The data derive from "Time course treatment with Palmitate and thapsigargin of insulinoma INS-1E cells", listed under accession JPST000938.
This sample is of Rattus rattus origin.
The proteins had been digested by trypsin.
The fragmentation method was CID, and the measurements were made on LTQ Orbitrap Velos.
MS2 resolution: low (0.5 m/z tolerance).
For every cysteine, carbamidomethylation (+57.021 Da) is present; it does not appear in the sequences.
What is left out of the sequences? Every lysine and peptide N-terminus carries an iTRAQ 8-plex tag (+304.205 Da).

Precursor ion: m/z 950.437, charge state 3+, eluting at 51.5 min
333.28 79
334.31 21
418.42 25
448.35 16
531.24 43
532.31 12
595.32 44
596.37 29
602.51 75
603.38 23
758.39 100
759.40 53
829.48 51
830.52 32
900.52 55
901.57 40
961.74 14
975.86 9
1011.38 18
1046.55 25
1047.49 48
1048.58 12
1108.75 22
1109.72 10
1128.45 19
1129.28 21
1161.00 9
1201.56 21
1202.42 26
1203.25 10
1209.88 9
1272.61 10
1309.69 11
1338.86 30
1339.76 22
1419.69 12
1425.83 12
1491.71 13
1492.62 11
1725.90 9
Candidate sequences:
- LLAPDM[+15.9949]FTESDDM[+15.9949]FAAYFDSAR (98%)
Elemental formula: C119[13C]7H185N28[15N]O42S2 | Calculated monoisotopic mass: 2848.2879 Da | Share of listed intensity explained: 80% | Neutral mass: 2848.289 Da | Order not fixed by the main ion series: L2-A3, P4-M6, D12-M13, S20-R22
Assignments: 758.39 y6, 333.28 y3, 602.51 b3, 900.52 y8, 759.40 y6 M+1, 829.48 y7, 1047.49 y9, 595.32 y5, 901.57 y8 M+1, 830.52 y7 M+1, 1338.86 b9, 418.42 b1, 1046.55 b16(2+), 603.38 b3 M+1, 1339.76 b9 M+1, 1108.75 b7, 1201.56 b18(2+), 1128.45 b17(2+), 1011.38 b15(2+), 448.35 y4, 961.74 b6, 1425.83 b10, 1048.58 y9 M+1, 1309.69 y11, 1109.72 b7 M+1, 1209.88 b8, 975.86 b14(2+)